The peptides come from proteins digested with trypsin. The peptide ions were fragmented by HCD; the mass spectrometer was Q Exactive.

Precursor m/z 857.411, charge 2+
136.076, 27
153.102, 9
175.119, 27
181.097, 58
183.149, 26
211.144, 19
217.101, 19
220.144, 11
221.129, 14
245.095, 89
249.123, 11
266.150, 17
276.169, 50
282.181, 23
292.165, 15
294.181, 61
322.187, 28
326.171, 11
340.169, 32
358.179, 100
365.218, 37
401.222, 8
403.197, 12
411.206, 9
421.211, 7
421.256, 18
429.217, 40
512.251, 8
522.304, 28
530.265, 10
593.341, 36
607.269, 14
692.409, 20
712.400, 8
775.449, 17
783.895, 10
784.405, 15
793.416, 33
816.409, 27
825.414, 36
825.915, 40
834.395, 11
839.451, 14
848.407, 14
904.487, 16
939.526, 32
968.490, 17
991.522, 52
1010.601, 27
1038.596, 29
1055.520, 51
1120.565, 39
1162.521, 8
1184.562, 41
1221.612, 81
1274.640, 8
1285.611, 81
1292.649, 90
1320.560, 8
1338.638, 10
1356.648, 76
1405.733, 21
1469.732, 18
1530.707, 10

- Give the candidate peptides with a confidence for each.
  {"M[+15.9949]PLATESEM[+15.9949]VATVFR": "90%"}

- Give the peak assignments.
  y(1) 175.12, b(2)-CH4SO 181.10, int(PL-CO) 183.15, int(PL) 211.14, a(2) 217.10, b(2) 245.10, int(PLA) 282.18, b(3)-CH4SO 294.18, y(2) 322.19, b(3)-H2O 340.17, b(3) 358.18, b(4)-CH4SO 365.22, a(4) 401.22, b(4)-H2O 411.21, y(3) 421.26, b(4) 429.22, b(5)-H2O 512.25, y(4) 522.30, b(5) 530.27, y(5) 593.34, y(6) 692.41, y(7)-CH4SO 775.45, y(14) 2+ 783.90, prec-CH4SO 2+ 825.41, prec-CH4SO 2+ iso1 825.92, y(7) 839.45, prec-H2O 2+ 848.41, y(8)-CH4SO 904.49, y(8) 968.49, y(9)-CH4SO 991.52, y(9) 1055.52, y(10)-CH4SO 1120.57, y(10) 1184.56, y(11)-CH4SO 1221.61, y(11) 1285.61, y(12)-CH4SO 1292.65, y(12)-H2O 1338.64, y(12) 1356.65, y(13)-CH4SO 1405.73, y(13) 1469.73

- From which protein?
  Beta-lactamase domain protein (Cthe_1485, A3DFI5, Acetivibrio thermocellus), residues 303 to 317.

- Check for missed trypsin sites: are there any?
  Missed cleavages: none.

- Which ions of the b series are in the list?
  b2, b3, b4 and b5.

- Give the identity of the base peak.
  Peak at m/z 358.179, assigned b(3): the first 3 residues (MPL), charge 1+.